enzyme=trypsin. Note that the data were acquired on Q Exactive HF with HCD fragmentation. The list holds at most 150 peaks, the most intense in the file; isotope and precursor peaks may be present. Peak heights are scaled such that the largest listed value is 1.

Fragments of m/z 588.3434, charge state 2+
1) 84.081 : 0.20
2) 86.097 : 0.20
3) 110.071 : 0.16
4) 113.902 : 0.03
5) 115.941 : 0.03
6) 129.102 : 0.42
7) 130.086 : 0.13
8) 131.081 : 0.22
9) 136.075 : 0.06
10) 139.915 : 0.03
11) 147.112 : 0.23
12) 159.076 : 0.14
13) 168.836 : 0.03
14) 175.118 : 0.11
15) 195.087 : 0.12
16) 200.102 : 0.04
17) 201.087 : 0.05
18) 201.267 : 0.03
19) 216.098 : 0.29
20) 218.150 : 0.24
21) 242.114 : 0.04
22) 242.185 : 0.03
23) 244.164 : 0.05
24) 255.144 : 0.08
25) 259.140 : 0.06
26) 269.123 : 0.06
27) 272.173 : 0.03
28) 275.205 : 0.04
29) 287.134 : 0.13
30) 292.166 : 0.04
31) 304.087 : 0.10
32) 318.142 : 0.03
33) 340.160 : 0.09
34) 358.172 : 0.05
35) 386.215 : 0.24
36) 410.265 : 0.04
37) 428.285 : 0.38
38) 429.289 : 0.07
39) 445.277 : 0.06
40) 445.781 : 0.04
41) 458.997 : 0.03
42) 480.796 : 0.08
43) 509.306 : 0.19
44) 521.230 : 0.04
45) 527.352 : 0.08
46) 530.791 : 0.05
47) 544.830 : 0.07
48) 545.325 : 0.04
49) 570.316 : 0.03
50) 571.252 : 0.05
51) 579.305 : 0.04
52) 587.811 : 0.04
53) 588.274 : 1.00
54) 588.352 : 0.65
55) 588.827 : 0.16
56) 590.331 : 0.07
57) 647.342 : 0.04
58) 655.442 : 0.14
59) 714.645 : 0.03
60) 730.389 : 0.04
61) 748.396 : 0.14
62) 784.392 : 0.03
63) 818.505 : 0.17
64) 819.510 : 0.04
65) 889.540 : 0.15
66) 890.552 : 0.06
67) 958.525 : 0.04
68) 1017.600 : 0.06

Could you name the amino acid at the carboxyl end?
Lysine [K].

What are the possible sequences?
#1 SAGAAYKVPIAK [99%]

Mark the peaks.
84.081 immonium K-NH3, 86.097 immonium L/I, 129.102 y1-H2O, 130.086 y1-NH3, 131.081 a2, 136.075 immonium Y, 147.112 y1, 159.076 b2, 200.102 int. AGA, 216.098 b3, 218.150 y2, 259.140 a4, 269.123 b4-H2O, 287.134 b4, 292.166 int. YK, 340.160 b5-H2O, 358.172 b5, 428.285 y4, 429.289 y4 iso1, 445.277 y8++, 445.781 y8++ iso1, 480.796 y9++, 509.306 y10++, 521.230 b6, 527.352 y5, 544.830 y11++, 655.442 y6, 730.389 b8-H2O, 748.396 b8, 818.505 y7, 819.510 y7 iso1, 889.540 y8, 958.525 b10, 1017.600 y10

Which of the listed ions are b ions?
b2, b3, b4, b5, b6, b8 and b10.

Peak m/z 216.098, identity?
The signal at m/z 216.098 corresponds to b3, namely the first 3 residues (SAG), charge 1+.